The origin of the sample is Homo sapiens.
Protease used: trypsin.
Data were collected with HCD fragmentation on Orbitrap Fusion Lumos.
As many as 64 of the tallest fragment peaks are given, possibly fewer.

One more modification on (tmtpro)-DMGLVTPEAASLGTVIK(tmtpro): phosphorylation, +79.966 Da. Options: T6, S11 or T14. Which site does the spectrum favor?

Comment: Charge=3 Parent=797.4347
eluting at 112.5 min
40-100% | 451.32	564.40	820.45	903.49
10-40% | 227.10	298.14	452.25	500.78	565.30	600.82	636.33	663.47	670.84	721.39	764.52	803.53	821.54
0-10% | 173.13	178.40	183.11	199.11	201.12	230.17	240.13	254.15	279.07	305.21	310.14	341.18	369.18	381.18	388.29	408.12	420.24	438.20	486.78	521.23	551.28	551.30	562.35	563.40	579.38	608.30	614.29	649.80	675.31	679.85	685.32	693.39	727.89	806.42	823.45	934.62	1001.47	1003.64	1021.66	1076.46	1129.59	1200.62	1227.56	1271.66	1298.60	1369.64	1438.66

Judged by y(7) at 1021.66, b(8) at 1227.56 and b(9) at 1298.60, the fit is to T6 and not to S11. When tested against y(4) at 764.52, y(5) at 821.54 and y(7) at 1021.66, the placement at T6 holds and the placement at T14 does not. T6 carries the modification: (tmtpro)-DMGLVT(ph)PEAASLGTVIK(tmtpro).

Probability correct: 99%
Identified fragments: internal SL-CO at 173.13, internal SL-H2O at 183.11, internal PE-CO at 199.11, internal SL at 201.12, internal PE at 227.10, internal T(ph)P at 279.07, internal PEA at 298.14, intact tag at 305.21, internal PEAA at 369.18, internal T(ph)PE at 408.12, b(1) at 420.24, y(1) at 451.32, b(2) at 551.28, y(2) at 564.40, b(3) at 608.30, y(3) at 663.47, a(4) at 693.39, b(4) at 721.39, y(4) at 764.52, y(5)-H2O at 803.53, b(5) at 820.45, y(5) at 821.54, b(6)-H3PO4 at 903.49, y(6) at 934.62, b(6) at 1001.47, y(7)-H2O at 1003.64, y(7) at 1021.66, b(8)-H3PO4 at 1129.59, b(9)-H3PO4 at 1200.62, b(8) at 1227.56, b(10)-H3PO4 at 1271.66, b(9) at 1298.60, b(10) at 1369.64, b(11)-H2O at 1438.66